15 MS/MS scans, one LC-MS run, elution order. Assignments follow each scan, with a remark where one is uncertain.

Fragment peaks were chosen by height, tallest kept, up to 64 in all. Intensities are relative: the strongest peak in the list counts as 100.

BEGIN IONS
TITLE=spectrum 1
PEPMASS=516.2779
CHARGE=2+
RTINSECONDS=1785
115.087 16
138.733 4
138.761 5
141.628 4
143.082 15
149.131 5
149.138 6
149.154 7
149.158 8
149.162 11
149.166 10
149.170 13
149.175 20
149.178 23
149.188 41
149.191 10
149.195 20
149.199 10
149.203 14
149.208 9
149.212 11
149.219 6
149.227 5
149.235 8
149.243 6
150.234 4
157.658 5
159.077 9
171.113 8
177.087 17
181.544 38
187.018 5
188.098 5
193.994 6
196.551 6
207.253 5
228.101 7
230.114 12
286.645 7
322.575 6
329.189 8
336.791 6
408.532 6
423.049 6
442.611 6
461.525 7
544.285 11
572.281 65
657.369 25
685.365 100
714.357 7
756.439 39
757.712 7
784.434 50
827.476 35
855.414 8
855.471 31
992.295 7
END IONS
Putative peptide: SRQAELVAAS
Match confidence: 55%
Measured neutral mass: 1030.541 Da
Identified fragments: [(159.077, "y2-H2O+"), (177.087, "y2+"), (230.114, "y3-H2O+"), (286.645, "b5++"), (544.285, "a5+"), (572.281, "b5+"), (657.369, "a6+"), (685.365, "b6+"), (756.439, "a7+"), (784.434, "b7+"), (827.476, "a8+"), (855.471, "b8+")]

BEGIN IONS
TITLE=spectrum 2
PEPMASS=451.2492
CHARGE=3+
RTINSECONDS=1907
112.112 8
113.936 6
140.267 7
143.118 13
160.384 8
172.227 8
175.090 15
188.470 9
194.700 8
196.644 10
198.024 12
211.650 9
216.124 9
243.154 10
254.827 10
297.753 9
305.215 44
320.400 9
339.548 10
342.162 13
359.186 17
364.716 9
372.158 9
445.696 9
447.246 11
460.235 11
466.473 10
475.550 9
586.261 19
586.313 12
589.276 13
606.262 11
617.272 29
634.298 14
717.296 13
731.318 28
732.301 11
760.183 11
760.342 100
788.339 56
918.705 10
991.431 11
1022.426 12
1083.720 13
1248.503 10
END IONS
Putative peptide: AMREENGLK(tmtpro)
Match confidence: 95%
Modifications: a TMTpro tag on K9; Precursor error: +0.6 ppm; Measured neutral mass: 1350.726 Da; Stretches of unproven order: A1-R3, L8-K9
Identified fragments: [(175.090, "a2+"), (305.215, "tag ion"), (342.162, "b3-NH3+"), (359.186, "b3+"), (589.276, "a5+"), (617.272, "b5+"), (731.318, "b6+"), (760.342, "a7+"), (788.339, "b7+")]

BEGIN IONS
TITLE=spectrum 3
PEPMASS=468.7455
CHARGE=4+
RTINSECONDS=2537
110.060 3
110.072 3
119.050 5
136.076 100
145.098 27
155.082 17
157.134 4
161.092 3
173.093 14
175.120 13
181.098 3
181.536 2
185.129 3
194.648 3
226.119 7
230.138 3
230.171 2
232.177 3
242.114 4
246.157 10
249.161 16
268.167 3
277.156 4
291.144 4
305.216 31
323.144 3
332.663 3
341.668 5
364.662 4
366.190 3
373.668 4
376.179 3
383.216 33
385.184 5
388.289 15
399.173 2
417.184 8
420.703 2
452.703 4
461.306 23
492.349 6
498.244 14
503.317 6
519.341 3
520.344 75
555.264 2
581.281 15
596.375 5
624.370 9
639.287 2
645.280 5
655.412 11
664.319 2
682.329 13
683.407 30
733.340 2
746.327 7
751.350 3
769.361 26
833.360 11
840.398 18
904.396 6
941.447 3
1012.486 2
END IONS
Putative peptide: SK(tmtpro)YLATASTM(ox)DHAR
Match confidence: 99%
Modifications: a TMTpro tag on K2 and oxidation on M10; Precursor error: -0.2 ppm; Organism: Mus musculus; Measured neutral mass: 1870.953 Da; Stretches of unproven order: S1-K2, L4-T6
Identified fragments: [(110.072, "immonium H"), (136.076, "immonium Y"), (145.098, "AT-CO internal"), (155.082, "AT-H2O internal"), (157.134, "LA-CO internal"), (173.093, "AT internal"), (175.120, "y1+"), (185.129, "LA internal"), (246.157, "y2+"), (249.161, "YL-CO internal"), (277.156, "YL internal"), (291.144, "y5-CH4SO++"), (305.216, "tag ion"), (323.144, "y5++"), (341.668, "y6-CH4SO++"), (364.662, "y6-H2O++"), (366.190, "y3-NH3+"), (373.668, "y6++"), (383.216, "y3+"), (385.184, "y7-CH4SO++"), (417.184, "y7++"), (420.703, "y8-CH4SO++"), (452.703, "y8++"), (492.349, "a2+"), (498.244, "y4+"), (503.317, "b2-NH3+"), (520.344, "b2+"), (581.281, "y5-CH4SO+"), (596.375, "K(tmtpro)Y internal"), (645.280, "y5+"), (655.412, "a3+"), (682.329, "y6-CH4SO+"), (683.407, "b3+"), (746.327, "y6+"), (769.361, "y7-CH4SO+"), (833.360, "y7+"), (840.398, "y8-CH4SO+"), (904.396, "y8+"), (941.447, "y9-CH4SO+"), (1012.486, "y10-CH4SO+")]

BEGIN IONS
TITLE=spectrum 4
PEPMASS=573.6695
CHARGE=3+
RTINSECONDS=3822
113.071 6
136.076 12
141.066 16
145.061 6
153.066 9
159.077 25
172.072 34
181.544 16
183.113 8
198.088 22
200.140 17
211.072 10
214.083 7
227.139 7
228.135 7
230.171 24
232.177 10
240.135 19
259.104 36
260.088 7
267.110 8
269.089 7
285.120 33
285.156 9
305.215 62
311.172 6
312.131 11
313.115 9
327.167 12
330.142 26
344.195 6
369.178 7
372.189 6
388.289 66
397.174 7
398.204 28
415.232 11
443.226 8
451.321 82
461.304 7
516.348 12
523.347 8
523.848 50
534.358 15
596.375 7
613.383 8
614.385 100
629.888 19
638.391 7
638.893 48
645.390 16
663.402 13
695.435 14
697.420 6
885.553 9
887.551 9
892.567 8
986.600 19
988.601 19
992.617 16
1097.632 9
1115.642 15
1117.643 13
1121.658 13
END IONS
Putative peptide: ASGNLETK(tmtpro)YK(tmtpro)
Match confidence: 99%
Modifications: a TMTpro tag on K8 and a TMTpro tag on K10; Precursor error: +0.4 ppm; Organism: Mus musculus; Measured neutral mass: 1717.987 Da; Stretches of unproven order: A1-S2, G3-N4, E6-T7
Identified fragments: [(136.076, "immonium Y"), (141.066, "b2-H2O+"), (159.077, "b2+"), (198.088, "b3-H2O+"), (259.104, "SGN internal"), (285.156, "GNL internal"), (305.215, "tag ion"), (312.131, "b4-H2O+"), (313.115, "b4-NH3+"), (330.142, "b4+"), (372.189, "SGNL internal"), (415.232, "a5+"), (443.226, "b5+"), (451.321, "y1+"), (523.848, "y3++"), (596.375, "y2-H2O+"), (614.385, "y2+"), (629.888, "y5-H2O++"), (638.893, "y5++"), (645.390, "ETK(tmtpro)-H2O internal"), (663.402, "ETK(tmtpro) internal"), (695.435, "y6++"), (697.420, "TK(tmtpro)Y internal")]

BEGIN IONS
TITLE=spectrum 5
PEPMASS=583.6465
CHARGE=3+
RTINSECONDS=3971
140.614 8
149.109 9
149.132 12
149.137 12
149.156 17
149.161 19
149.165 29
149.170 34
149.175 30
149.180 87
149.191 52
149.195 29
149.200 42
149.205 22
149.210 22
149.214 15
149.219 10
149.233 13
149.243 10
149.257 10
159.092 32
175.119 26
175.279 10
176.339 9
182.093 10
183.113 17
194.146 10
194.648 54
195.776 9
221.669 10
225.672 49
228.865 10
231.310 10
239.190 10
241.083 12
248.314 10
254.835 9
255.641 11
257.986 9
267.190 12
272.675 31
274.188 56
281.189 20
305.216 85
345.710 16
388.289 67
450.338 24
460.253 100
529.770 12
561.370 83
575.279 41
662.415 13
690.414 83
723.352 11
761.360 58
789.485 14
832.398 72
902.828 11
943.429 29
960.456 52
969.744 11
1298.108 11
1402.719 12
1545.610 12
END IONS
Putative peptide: K(tmtpro)QEVQAWDGEVR
Match confidence: 99%
Modifications: a TMTpro tag on K1; Precursor error: -0.1 ppm; Organism: Mus musculus; Measured neutral mass: 1747.918 Da; Stretches of unproven order: K1-Q2, G9-E10
Identified fragments: [(159.092, "immonium W"), (175.119, "y1+"), (272.675, "b2-NH3++"), (274.188, "y2+"), (281.189, "b2++"), (305.216, "tag ion"), (345.710, "b3++"), (460.253, "y4+"), (561.370, "b2+"), (575.279, "y5+"), (662.415, "a3+"), (690.414, "b3+"), (761.360, "y6+"), (789.485, "b4+"), (832.398, "y7+"), (943.429, "y8-NH3+"), (960.456, "y8+")]

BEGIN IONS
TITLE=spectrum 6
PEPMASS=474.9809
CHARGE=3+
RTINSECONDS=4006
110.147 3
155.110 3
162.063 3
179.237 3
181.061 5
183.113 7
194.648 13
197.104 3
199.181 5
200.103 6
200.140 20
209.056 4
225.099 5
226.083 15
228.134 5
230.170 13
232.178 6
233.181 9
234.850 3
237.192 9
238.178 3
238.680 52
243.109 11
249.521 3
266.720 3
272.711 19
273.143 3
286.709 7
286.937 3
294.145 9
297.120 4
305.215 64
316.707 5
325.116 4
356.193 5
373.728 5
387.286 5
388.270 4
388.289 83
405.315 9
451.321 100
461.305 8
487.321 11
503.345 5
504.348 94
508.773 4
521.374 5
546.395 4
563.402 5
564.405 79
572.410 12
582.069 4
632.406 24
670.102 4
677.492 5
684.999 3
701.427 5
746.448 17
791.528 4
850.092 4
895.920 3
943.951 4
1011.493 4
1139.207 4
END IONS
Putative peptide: K(tmtpro)AQNLLK(tmtpro)
Match confidence: 70%
Measured neutral mass: 1421.921 Da
Identified fragments: [(200.103, "AQ internal"), (200.140, "NL-CO internal"), (228.134, "NL internal"), (243.109, "QN internal"), (305.215, "tag ion"), (316.707, "b3++"), (356.193, "QNL internal"), (373.728, "b4++"), (405.315, "a1+"), (451.321, "y1+"), (487.321, "b2-NH3+"), (504.348, "b2+"), (546.395, "y2-H2O+"), (564.405, "y2+"), (632.406, "b3+"), (677.492, "y3+"), (746.448, "b4+"), (791.528, "y4+")]

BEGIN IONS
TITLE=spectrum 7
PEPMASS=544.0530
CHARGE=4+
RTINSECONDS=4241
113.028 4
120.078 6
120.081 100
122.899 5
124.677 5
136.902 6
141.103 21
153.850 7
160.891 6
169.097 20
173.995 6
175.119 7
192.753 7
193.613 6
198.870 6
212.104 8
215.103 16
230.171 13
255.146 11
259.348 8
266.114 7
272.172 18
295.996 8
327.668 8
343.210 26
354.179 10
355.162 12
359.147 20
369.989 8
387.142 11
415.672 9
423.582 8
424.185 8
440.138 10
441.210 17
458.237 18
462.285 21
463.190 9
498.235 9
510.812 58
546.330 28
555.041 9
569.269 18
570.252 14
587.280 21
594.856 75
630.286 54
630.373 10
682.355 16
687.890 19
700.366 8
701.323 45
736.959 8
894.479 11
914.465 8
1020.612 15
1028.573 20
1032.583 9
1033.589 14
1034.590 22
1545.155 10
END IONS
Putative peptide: QTAASAGLVDAPAPSAASRK(tmtpro)
Match confidence: 90%
Modifications: a TMTpro tag on K20; Precursor error: +0.3 ppm; Organism: Mus musculus; Measured neutral mass: 2172.183 Da; Stretches of unproven order: Q1-G7, S15-K20
Identified fragments: [(212.104, "b2-H2O+"), (354.179, "b4-H2O+"), (355.162, "b4-NH3+"), (441.210, "b5-H2O+"), (462.285, "y6++"), (510.812, "y7++"), (546.330, "y8++"), (569.269, "b7-H2O+"), (570.252, "b7-NH3+"), (587.280, "b7+"), (594.856, "y9++"), (630.373, "y10++"), (682.355, "b8-H2O+"), (687.890, "y11++"), (700.366, "b8+"), (914.465, "b10+"), (1020.612, "y7+")]

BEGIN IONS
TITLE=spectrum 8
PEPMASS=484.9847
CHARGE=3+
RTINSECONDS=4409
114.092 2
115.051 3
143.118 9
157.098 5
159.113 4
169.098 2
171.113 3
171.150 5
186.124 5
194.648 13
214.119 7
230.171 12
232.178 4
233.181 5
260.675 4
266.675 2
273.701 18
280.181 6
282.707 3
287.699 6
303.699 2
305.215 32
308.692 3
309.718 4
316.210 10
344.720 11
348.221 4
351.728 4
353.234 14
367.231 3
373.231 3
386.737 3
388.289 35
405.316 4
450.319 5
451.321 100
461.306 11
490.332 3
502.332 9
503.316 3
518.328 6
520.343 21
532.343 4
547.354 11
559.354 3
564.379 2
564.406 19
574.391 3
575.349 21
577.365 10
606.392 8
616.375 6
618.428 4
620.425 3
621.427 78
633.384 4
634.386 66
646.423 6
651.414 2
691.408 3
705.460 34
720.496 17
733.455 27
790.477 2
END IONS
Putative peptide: SK(tmtpro)GGVVGIK(tmtpro)
Match confidence: 99%
Modifications: a TMTpro tag on K2 and a TMTpro tag on K9; Precursor error: +0.1 ppm; Measured neutral mass: 1451.932 Da; Stretches of unproven order: S1-K2
Identified fragments: [(115.051, "GG internal"), (143.118, "GI-CO internal"), (157.098, "GV internal"), (171.113, "GI internal"), (214.119, "GGV internal"), (260.675, "b2++"), (280.181, "b3-H2O++"), (282.707, "y2++"), (305.215, "tag ion"), (308.692, "b4-H2O++"), (367.231, "b5++"), (451.321, "y1+"), (490.332, "K(tmtpro)G internal"), (502.332, "b2-H2O+"), (503.316, "b2-NH3+"), (520.343, "b2+"), (547.354, "K(tmtpro)GG internal"), (559.354, "b3-H2O+"), (564.406, "y2+"), (577.365, "b3+"), (606.392, "a4+"), (616.375, "b4-H2O+"), (621.427, "y3+"), (634.386, "b4+"), (646.423, "K(tmtpro)GGV internal"), (705.460, "a5+"), (720.496, "y4+"), (733.455, "b5+")]

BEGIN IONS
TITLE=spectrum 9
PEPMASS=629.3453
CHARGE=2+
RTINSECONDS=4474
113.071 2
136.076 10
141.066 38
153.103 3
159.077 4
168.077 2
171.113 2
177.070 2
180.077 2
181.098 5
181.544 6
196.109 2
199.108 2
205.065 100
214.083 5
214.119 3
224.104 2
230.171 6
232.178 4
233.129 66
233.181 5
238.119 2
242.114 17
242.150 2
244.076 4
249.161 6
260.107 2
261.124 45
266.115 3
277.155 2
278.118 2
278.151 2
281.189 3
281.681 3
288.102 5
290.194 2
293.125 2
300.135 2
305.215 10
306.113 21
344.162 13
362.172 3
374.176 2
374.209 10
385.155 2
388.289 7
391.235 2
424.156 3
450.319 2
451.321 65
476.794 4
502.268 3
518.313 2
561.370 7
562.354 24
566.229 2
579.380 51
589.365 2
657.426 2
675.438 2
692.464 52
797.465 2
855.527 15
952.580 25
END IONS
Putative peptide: M(ox)GTPYLQK(tmtpro)
Match confidence: 99%
Modifications: oxidation on M1 and a TMTpro tag on K8; Precursor error: +0.1 ppm; Organism: Mus musculus; Measured neutral mass: 1256.676 Da; Stretches of unproven order: M1-G2
Identified fragments: [(136.076, "immonium Y"), (141.066, "b2-CH4SO+"), (159.077, "GT internal"), (171.113, "TP-CO internal"), (177.070, "a2+"), (181.098, "TP-H2O internal"), (199.108, "TP internal"), (205.065, "b2+"), (233.129, "PY-CO internal"), (242.114, "b3-CH4SO+"), (242.150, "LQ internal"), (249.161, "YL-CO internal"), (261.124, "PY internal"), (277.155, "YL internal"), (278.118, "a3+"), (288.102, "b3-H2O+"), (305.215, "tag ion"), (306.113, "b3+"), (344.162, "TPY-H2O internal"), (362.172, "TPY internal"), (374.209, "PYL internal"), (385.155, "b4-H2O+"), (451.321, "y1+"), (476.794, "y5++"), (502.268, "PYLQ internal"), (518.313, "y6-H2O++"), (561.370, "y2-H2O+"), (562.354, "y2-NH3+"), (566.229, "b5+"), (579.380, "y2+"), (675.438, "y3-NH3+"), (692.464, "y3+"), (855.527, "y4+"), (952.580, "y5+")]

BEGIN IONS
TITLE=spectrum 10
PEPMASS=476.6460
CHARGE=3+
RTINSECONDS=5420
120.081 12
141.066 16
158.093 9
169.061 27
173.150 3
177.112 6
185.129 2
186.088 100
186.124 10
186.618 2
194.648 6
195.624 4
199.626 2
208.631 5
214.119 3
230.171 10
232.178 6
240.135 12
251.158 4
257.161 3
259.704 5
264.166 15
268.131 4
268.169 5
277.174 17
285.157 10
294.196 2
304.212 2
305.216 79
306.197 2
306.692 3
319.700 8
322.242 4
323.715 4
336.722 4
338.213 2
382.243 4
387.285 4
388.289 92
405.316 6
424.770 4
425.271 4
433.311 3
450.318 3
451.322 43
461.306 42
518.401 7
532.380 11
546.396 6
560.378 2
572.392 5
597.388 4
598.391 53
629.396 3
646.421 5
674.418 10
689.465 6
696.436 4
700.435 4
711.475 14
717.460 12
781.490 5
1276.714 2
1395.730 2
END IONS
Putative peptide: ANVK(tmtpro)IFK(tmtpro)
Match confidence: 99%
Modifications: a TMTpro tag on K4 and a TMTpro tag on K7; Precursor error: +0.3 ppm; Organism: Mus musculus; Measured neutral mass: 1426.916 Da; Stretches of unproven order: A1-N2
Identified fragments: [(120.081, "immonium F"), (158.093, "a2+"), (169.061, "b2-NH3+"), (186.088, "b2+"), (257.161, "a3+"), (268.131, "b3-NH3+"), (285.157, "b3+"), (305.216, "tag ion"), (433.311, "y1-H2O+"), (451.322, "y1+"), (572.392, "y4++"), (598.391, "y2+"), (646.421, "NVK(tmtpro) internal"), (689.465, "a4+"), (700.435, "b4-NH3+"), (711.475, "y3+"), (717.460, "b4+")]

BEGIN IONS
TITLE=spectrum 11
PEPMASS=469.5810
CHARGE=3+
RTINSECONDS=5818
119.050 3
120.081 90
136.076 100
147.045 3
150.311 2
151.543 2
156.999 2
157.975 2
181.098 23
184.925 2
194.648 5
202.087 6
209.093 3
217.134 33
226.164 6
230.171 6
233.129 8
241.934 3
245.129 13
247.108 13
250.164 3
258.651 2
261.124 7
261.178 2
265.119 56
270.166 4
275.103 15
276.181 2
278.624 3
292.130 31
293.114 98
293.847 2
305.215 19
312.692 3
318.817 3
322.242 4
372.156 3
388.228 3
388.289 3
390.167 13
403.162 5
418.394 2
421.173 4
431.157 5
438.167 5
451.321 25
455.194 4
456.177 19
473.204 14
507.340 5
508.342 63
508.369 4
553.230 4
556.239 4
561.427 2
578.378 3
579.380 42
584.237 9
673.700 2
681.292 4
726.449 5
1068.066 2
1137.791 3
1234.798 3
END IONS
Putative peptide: YEYQPFAGK(tmtpro)
Match confidence: 99%
Modifications: a TMTpro tag on K9; Precursor error: +0.6 ppm; Organism: Mus musculus; Measured neutral mass: 1405.721 Da; Stretches of unproven order: Y1-E2
Identified fragments: [(120.081, "immonium F"), (136.076, "immonium Y"), (217.134, "PF-CO internal"), (226.164, "y1++"), (245.129, "PF internal"), (265.119, "a2+"), (275.103, "b2-H2O+"), (292.130, "YQ internal"), (293.114, "b2+"), (305.215, "tag ion"), (403.162, "EYQ-H2O internal"), (421.173, "EYQ internal"), (438.167, "b3-H2O+"), (451.321, "y1+"), (456.177, "b3+"), (508.342, "y2+"), (556.239, "a4+"), (579.380, "y3+"), (584.237, "b4+"), (681.292, "b5+"), (726.449, "y4+")]

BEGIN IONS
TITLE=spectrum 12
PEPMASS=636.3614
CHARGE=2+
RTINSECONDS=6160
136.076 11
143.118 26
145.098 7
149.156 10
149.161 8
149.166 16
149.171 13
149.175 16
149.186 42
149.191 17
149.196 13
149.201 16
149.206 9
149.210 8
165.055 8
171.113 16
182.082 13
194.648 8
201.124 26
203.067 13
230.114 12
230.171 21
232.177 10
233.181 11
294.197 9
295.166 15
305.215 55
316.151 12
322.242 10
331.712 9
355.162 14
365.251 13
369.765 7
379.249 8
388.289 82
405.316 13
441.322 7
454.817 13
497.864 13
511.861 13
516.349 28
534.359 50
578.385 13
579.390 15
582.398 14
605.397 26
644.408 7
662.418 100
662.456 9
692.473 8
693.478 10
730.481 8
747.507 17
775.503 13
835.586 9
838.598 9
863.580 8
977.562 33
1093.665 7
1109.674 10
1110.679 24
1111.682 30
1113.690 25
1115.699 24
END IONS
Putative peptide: K(tmtpro)TAGLSDLY
Match confidence: 85%
Modifications: a TMTpro tag on K1; Precursor error: -0.9 ppm; Organism: Mus musculus; Measured neutral mass: 1270.708 Da; Stretches of unproven order: K1-T2, S6-D7
Identified fragments: [(136.076, "immonium Y"), (182.082, "y1+"), (230.114, "TAG internal"), (295.166, "y2+"), (305.215, "tag ion"), (316.151, "LSD internal"), (331.712, "b4++"), (379.249, "b5-H2O++"), (405.316, "a1+"), (516.349, "b2-H2O+"), (534.359, "b2+"), (605.397, "b3+"), (644.408, "b4-H2O+"), (662.418, "b4+"), (747.507, "a5+"), (775.503, "b5+"), (977.562, "b7+")]

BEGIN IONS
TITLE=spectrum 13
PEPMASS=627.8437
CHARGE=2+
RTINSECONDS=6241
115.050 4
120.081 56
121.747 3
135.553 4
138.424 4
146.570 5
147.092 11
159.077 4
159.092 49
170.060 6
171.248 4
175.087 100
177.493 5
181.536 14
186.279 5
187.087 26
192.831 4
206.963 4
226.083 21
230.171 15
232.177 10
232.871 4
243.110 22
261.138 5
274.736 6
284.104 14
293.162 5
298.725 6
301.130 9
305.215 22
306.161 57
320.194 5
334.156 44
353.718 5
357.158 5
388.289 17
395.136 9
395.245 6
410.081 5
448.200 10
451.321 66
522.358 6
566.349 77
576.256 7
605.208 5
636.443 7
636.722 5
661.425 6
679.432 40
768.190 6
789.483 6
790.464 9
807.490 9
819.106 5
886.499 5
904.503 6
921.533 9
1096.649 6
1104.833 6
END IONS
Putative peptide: FWNQLDK(tmtpro)
Match confidence: 98%
Modifications: a TMTpro tag on K7; Precursor error: -0.1 ppm; Organism: Mus musculus; Measured neutral mass: 1253.673 Da; Stretches of unproven order: F1-W2
Identified fragments: [(120.081, "immonium F"), (159.092, "immonium W"), (243.110, "NQ internal"), (301.130, "WN internal"), (305.215, "tag ion"), (306.161, "a2+"), (334.156, "b2+"), (395.245, "y4-H2O++"), (448.200, "b3+"), (451.321, "y1+"), (566.349, "y2+"), (576.256, "b4+"), (661.425, "y3-H2O+"), (679.432, "y3+"), (789.483, "y4-H2O+"), (790.464, "y4-NH3+"), (807.490, "y4+"), (904.503, "y5-NH3+"), (921.533, "y5+")]

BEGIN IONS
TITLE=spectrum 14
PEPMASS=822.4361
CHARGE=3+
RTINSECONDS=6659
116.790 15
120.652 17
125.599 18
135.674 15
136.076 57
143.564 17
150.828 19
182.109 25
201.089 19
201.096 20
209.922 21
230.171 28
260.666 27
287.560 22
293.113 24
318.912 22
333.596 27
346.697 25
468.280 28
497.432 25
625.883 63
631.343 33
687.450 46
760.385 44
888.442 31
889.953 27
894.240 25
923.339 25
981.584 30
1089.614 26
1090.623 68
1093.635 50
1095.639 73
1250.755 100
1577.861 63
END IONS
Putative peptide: (tmtpro)-YYEQPDN(deam)GVLNYPK(tmtpro)R
Match confidence: 55%
Measured neutral mass: 2464.286 Da
Identified fragments: [(136.076, "immonium Y"), (293.113, "YE internal"), (468.280, "b1+"), (625.883, "y8++"), (631.343, "b2+"), (687.450, "y3-NH3+"), (760.385, "b3+"), (888.442, "b4+"), (981.584, "y5+"), (1250.755, "y8+"), (1577.861, "y11+")]

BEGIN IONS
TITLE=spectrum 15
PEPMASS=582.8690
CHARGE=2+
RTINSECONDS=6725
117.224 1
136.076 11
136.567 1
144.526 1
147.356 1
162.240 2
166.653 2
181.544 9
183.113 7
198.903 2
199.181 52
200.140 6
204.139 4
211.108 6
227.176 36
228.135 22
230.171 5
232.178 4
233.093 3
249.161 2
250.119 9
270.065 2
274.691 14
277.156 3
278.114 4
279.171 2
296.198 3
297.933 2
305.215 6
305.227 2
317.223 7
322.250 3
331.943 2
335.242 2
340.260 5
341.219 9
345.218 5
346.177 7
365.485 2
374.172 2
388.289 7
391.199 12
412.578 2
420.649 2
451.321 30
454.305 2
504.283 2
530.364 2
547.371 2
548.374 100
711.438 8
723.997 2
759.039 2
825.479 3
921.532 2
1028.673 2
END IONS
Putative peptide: LILNYPK(tmtpro)
Match confidence: 98%
Modifications: a TMTpro tag on K7; Precursor error: -0.4 ppm; Organism: Mus musculus; Measured neutral mass: 1163.723 Da; Stretches of unproven order: none
Identified fragments: [(136.076, "immonium Y"), (199.181, "a2+"), (200.140, "LN-CO internal"), (227.176, "b2+"), (228.135, "LN internal"), (250.119, "NY-CO internal"), (278.114, "NY internal"), (305.215, "tag ion"), (322.250, "b3-H2O+"), (340.260, "b3+"), (341.219, "ILN internal"), (391.199, "LNY internal"), (451.321, "y1+"), (454.305, "b4+"), (504.283, "ILNY internal"), (530.364, "y2-H2O+"), (548.374, "y2+"), (711.438, "y3+"), (825.479, "y4+"), (921.532, "y5-NH3+")]

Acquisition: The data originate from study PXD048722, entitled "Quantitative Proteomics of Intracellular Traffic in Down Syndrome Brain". Species: Mus musculus. Sample conditions: strain: Ts65Dn x B6C3F1 offspring; material: cerebral cortex synaptic fraction; extract: Triton-insoluble synaptic fraction. The protein sample was treated with trypsin for digestion. Source instrument: Orbitrap Fusion.